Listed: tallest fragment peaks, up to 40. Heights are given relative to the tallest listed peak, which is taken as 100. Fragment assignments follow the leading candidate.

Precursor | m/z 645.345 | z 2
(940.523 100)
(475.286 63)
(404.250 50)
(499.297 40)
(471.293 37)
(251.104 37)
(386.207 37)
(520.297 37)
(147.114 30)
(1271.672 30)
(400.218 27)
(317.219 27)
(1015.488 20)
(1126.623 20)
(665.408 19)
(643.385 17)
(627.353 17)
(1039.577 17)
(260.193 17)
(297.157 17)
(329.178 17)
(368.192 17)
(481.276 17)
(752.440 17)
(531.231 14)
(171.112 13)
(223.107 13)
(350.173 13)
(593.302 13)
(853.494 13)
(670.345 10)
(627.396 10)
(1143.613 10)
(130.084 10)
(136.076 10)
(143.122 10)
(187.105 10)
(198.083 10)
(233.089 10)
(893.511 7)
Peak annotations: 130.084 (y1-17), 136.076 (imm Y), 147.114 (y1), 223.107 (a2), 233.089 (b2-18), 251.104 (b2), 350.173 (b3), 520.297 (y10^2), 665.408 (y6), 752.440 (y7), 853.494 (y8), 940.523 (y9), 1015.488 (b10), 1039.577 (y10), 1126.623 (y11)
Ranking:
  YSVSTSPHGVKK (high)
Monoisotopic mass: 1288.6776 Da; Share of listed intensity explained: 41%; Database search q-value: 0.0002; Order not shown by the fragments: P7-V10

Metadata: Digest: trypsin. Measurements were performed with TripleTOF 6600+ as the instrument.